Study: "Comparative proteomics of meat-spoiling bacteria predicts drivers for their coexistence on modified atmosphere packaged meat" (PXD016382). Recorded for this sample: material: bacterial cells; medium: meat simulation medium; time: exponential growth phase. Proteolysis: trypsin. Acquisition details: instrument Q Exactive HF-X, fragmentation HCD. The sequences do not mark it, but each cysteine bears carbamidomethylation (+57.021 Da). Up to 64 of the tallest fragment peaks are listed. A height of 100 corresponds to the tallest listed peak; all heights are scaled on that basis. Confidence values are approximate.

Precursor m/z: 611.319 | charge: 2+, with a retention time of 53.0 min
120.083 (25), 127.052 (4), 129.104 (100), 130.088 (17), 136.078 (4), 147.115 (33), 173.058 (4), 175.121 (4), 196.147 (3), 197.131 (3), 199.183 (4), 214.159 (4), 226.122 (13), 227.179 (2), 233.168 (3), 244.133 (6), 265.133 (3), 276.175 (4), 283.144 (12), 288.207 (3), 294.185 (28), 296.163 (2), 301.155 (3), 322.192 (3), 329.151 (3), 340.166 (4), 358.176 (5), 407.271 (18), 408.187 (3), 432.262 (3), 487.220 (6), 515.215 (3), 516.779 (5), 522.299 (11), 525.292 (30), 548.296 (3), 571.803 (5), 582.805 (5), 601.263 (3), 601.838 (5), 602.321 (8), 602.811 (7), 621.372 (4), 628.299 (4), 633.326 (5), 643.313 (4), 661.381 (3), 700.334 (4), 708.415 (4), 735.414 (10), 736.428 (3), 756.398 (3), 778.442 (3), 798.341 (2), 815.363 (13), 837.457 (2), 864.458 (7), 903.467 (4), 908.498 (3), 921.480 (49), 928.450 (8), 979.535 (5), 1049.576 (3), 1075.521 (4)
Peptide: GDKGENVDLFK
Estimated confidence: almost certain, 99%
Next best: nothing close
Modified residues: none
Formula: C53H84N14O19
Monoisotopic mass: 1220.6037 Da
Backbone bonds with an ion: 10 of 10
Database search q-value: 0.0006
Measured neutral mass: 1220.623 Da
Peptide ends: one end was not made by the enzyme
Explained peaks: 129.104 y_1-H2O, 921.480 y_8, 147.115 y_1, 525.292 y_9^2+, 294.185 y_2, 120.083 immonium F, 407.271 y_3, 130.088 y_1-NH3, 815.363 b_8, 283.144 b_3-H2O, 522.299 y_4, 735.414 y_6, 928.450 b_9, 864.458 y_7, 244.133 internal-DK, 487.220 b_5, 582.805 y_10^2+, 516.779 y_9-NH3^2+, 358.176 b_4, 340.166 b_4-H2O, 621.372 y_5, 700.334 b_7, 276.175 y_2-H2O, 1075.521 b_10, 903.467 y_8-H2O, 173.058 b_2, 329.151 internal-NVD, 408.187 b_8^2+, 601.263 b_6, 301.155 b_3, 1049.576 y_9, 798.341 b_8-NH3